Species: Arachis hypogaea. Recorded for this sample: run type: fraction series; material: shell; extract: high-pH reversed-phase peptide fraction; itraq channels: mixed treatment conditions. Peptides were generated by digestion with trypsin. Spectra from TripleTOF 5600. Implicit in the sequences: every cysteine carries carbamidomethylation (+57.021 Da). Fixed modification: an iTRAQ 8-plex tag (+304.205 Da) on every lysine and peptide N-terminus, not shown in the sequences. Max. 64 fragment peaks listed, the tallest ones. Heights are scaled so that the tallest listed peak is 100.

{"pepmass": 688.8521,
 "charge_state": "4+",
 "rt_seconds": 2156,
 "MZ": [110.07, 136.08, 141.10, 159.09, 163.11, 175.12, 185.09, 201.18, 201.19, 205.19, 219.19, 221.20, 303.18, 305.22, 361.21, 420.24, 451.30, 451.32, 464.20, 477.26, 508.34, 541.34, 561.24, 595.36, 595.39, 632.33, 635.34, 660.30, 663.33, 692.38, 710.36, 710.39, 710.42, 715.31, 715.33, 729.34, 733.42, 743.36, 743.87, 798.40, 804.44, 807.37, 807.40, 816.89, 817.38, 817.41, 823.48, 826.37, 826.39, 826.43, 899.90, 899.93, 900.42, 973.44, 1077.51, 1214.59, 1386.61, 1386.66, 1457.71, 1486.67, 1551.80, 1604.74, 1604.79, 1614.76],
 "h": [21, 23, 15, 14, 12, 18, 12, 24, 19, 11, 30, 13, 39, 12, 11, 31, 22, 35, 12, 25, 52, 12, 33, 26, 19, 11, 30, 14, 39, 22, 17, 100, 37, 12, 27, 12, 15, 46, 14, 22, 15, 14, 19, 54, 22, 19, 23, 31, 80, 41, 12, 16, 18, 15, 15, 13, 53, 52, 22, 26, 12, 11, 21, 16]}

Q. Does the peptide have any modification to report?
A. Affirmative: deamidation on N17.

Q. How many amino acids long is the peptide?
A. Peptide length = 20 residues.

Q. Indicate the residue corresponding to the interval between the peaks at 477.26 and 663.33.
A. The interval measures 186.07 and matches tryptophan (W), residue mass 186.08.

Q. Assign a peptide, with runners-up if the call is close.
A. DGWYPPGHGDVFPSLLN(deam)SGK
Confidence: very likely

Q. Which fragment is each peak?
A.
110.07	immonium H
136.08	immonium Y
159.09	immonium W
185.09	internal PS
420.24	b_1
451.32	y_1
477.26	b_2
508.34	y_2
561.24	internal PPGHGD
635.34	a_3
663.33	b_3
692.38	y_4-H2O
710.39	y_4
743.36	b_11++
798.40	a_4
816.89	b_12++
823.48	y_5
826.39	b_4
899.93	b_14-H2O++
1077.51	b_7
1214.59	b_8
1386.66	b_10
1614.76	b_12-H2O

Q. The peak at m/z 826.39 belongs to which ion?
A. The m/z 826.39 peak is b_4, meaning the first 4 residues (DGWY), charge 1+.

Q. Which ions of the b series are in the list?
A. b1, b2, b3, b4, b7, b8, b10, b11 and b12.

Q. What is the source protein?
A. UTP--glucose-1-phosphate uridylyltransferase (Ahy_A03g011249, A0A445DQ58), residues 191 to 210; number of other genes with the same peptide: 1.